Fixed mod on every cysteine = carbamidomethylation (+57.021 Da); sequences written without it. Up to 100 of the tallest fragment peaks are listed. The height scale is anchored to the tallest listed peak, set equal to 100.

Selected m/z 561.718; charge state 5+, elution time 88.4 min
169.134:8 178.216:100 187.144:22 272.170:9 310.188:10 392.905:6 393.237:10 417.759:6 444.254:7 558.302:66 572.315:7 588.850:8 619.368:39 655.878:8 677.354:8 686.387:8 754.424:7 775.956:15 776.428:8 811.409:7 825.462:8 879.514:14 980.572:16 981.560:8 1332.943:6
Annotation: 272.17 y2+ +PR; 619.37 y5+ +PHL; 310.19 y5++; 879.51 y7+ +FL; 980.57 y8+ +T; 588.85 y10++ +PV; 392.91 y10+++; 444.25 b4+; 558.30 b5+ +N; 754.42 b7+ +PV; 825.46 b8+ +A; 981.56 y16-H2O++
Peptide: RISSNPVAK(gg)IIYGDPVTFLPHLPR
ID confidence: highly likely, 90%
Competing matches: n/a
Modified residues: a diglycine remnant of ubiquitin on K9 | Theoretical neutral mass: 2803.5497 Da | Share of listed intensity explained: 48% | Bond coverage: 9 of 23 | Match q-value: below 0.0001 | Source protein: E3 ubiquitin-protein ligase RNF213 (RNF213, Q63HN8) | Protein positions: 4708-4731 | Taxon: Homo sapiens | Neutral mass: 2803.554 Da

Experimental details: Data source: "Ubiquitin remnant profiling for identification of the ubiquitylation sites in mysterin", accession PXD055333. The sample derives from Homo sapiens. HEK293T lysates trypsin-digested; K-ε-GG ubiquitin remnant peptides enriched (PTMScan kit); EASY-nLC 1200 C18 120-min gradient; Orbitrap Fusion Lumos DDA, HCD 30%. Conditions of this sample: strain: HEK293T; material: cells; genotype: mysterin RZ finger mutant (H4509A) overexpression; extract: K-ε-GG ubiquitin remnant peptide enrichment. Peptides were generated by digestion with trypsin. MS2 spectra: HCD, acquired on Orbitrap Fusion Lumos.